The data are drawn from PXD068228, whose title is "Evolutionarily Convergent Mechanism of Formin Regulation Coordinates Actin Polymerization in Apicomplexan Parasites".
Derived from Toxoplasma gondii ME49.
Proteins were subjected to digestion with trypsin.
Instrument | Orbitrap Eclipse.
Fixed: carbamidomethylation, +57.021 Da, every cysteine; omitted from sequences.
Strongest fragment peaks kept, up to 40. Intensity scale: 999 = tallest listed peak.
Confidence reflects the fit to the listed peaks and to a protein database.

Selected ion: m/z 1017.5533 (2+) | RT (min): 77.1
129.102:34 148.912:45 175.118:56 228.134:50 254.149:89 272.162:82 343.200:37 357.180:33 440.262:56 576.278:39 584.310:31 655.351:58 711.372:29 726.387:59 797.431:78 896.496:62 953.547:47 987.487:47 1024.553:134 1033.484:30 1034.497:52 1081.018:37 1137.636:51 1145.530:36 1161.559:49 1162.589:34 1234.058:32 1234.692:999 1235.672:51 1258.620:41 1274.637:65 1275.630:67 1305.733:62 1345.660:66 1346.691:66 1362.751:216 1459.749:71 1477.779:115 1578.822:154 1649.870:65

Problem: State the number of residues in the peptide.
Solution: The peptide has 23 residues.

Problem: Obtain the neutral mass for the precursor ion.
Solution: The value is 2033.092 Da, the product of (m/z − 1.00728) and 2.

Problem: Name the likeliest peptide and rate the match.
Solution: LASLATDGAPLGAVAAAGSPAPR [very high, 99%]

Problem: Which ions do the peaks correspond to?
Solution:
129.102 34 ?
148.912 45 ?
175.118 56 y1
228.134 50 int GAV
254.149 89 b3-H2O
272.162 82 b3
343.200 37 int ASLA
357.180 33 ?
440.262 56 y4
576.278 39 ?
584.310 31 y6
655.351 58 y7
711.372 29 b8-H2O
726.387 59 y8
797.431 78 y9
896.496 62 y10
953.547 47 ?
987.487 47 ?
1024.553 134 y12
1033.484 30 ?
1034.497 52 ?
1081.018 37 ?
1137.636 51 y13
1145.530 36 ?
1161.559 49 ?
1162.589 34 ?
1234.058 32 ?
1234.692 999 y14
1235.672 51 ?
1258.620 41 ?
1274.637 65 ?
1275.630 67 ?
1305.733 62 y15
1345.660 66 ?
1346.691 66 ?
1362.751 216 y16
1459.749 71 ?
1477.779 115 y17
1578.822 154 y18
1649.870 65 y19

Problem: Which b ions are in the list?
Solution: b3.

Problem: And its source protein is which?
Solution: Uncharacterized protein (TGME49_212090, S8GEJ3), residues 65 to 87.

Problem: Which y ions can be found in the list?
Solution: y1, y4, y6, y7, y8, y9, y10, y12, y13, y14, y15, y16, y17, y18 and y19.